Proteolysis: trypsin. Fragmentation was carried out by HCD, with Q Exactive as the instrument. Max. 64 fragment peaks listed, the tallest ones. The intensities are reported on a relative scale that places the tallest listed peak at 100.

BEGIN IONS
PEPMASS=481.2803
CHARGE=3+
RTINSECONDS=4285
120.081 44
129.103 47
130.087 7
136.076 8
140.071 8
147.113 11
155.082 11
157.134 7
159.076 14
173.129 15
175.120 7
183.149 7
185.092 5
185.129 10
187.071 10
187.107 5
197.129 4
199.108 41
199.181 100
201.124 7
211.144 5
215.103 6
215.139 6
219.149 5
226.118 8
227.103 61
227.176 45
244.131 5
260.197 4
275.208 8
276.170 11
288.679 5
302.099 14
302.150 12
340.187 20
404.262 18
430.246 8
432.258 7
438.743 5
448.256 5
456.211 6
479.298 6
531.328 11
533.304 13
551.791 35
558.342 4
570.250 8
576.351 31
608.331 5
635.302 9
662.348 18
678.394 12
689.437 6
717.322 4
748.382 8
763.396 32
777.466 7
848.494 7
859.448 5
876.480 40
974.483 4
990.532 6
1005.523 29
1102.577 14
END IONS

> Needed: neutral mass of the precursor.
M = (m/z − 1.00728) × 3 = 1440.819 Da.

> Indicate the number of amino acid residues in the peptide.
Residues: 12.

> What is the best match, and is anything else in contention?
LIIPELTEETRK (almost certain, 99%)

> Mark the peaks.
[(129.103, "y1-H2O+"), (130.087, "y1-NH3+"), (147.113, "y1+"), (199.181, "a2+"), (227.176, "b2+"), (340.187, "int(IPE)"), (404.262, "y3+"), (438.743, "y7++"), (533.304, "y4+"), (551.791, "y9++"), (608.331, "y10++"), (662.348, "y5+"), (763.396, "y6+"), (859.448, "y7-NH3+"), (876.480, "y7+"), (1005.523, "y8+"), (1102.577, "y9+")]

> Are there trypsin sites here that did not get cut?
Total missed: 1 (after R11).

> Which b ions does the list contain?
b2.

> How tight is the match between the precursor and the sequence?
Error in ppm: +0.2 (calculated m/z 481.2802).